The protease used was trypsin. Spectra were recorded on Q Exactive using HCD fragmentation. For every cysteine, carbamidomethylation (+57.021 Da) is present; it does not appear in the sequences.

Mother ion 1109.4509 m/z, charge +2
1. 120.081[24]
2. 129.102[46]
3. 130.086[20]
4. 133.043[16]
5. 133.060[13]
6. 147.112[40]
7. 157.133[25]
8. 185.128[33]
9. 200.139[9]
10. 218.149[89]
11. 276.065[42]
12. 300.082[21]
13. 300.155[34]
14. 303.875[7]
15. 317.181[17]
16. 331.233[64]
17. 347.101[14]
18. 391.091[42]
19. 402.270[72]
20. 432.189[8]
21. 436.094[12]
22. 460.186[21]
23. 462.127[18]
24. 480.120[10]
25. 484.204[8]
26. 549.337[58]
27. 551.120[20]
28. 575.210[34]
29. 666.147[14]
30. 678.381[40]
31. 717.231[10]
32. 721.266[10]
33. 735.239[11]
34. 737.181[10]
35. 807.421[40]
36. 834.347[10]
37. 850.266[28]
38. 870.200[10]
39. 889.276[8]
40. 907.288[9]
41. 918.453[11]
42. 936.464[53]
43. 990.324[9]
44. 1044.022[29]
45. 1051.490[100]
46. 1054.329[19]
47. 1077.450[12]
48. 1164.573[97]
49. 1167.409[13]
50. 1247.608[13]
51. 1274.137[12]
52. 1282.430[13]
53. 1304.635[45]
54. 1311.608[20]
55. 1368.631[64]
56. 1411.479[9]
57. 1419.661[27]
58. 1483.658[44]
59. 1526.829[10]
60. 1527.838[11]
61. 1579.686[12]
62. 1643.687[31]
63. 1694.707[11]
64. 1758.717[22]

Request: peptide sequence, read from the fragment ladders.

In neutral form, the 2+ precursor at m/z 1109.4509 has a mass of 2216.887 Da.

The y series is read from the C-terminus and starts from water plus a proton (19.018):
y1 147.112: +128.094 = K
y2 218.149: +71.037 = A
y3 331.233: +113.084 = L/I
y4 402.270: +71.037 = A
y5 549.337: +147.067 = F
y6 678.381: +129.044 = E
y7 807.421: +129.040 = E
y8 936.464: +129.043 = E
y9 1051.490: +115.026 = D
y10 1164.573: +113.083 = L/I
y11 1311.608: +147.035 = M(+15.99)
y12 1368.631: +57.023 = G
y13 1483.658: +115.027 = D
y14 1643.687: +160.029 = C(+57.02)
y15 1758.717: +115.030 = D
Mass difference, last y ion to MH+: 459.18 = a gap (residues unknown)

The b series goes from the N-terminus, and its starting value is a proton (1.007):
b2 185.128: +184.121 = a mass that would fit A + L/I
b3 300.155: +115.027 = D
b4 460.186: +160.031 = C(+57.02)
b5 575.210: +115.024 = D
b6 735.239: +160.029 = C(+57.02)
b7 850.266: +115.027 = D
b8 907.288: +57.022 = G
b9 1054.329: +147.041 = M(+15.99)
b10 1167.409: +113.080 = L/I
b11 1282.430: +115.021 = D
b12 1411.479: +129.049 = E

The steps fix {184.121}DCDCDGM(ox)LDEEEFALAK, where a mass stands for residues that they leave open. Read L as L or I.

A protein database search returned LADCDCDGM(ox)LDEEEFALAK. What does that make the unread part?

184.121 Da is LA, whose residues add up to 184.121.
Its calculated mass is 2216.891 Da, and the precursor gives 2216.887.

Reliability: confident
What each peak is:
147.112: y1
218.149: y2
331.233: y3
402.270: y4
549.337: y5
678.381: y6
807.421: y7
936.464: y8
1051.490: y9
1164.573: y10
1311.608: y11
1368.631: y12
1483.658: y13
1643.687: y14
1758.717: y15
185.128: b2
300.155: b3
460.186: b4
575.210: b5
735.239: b6
850.266: b7
907.288: b8
1054.329: b9
1167.409: b10
1282.430: b11
1411.479: b12
129.102: y1-H2O
130.086: y1-NH3
200.139: y2-H2O
918.453: y8-H2O
1247.608: y11-CH4SO
1304.635: y12-CH4SO
1419.661: y13-CH4SO
1579.686: y14-CH4SO
1694.707: y15-CH4SO
717.231: b6-H2O
889.276: b8-H2O
990.324: b9-CH4SO
157.133: a2
432.189: a4
1077.450: parent-CH4SO++
276.065: internal DC
347.101: internal ADC
391.091: internal DCD
436.094: internal CDC
462.127: internal ADCD
480.120: internal CDGM(ox)
551.120: internal DCDC
120.081: F immonium
133.043: C(cam) immonium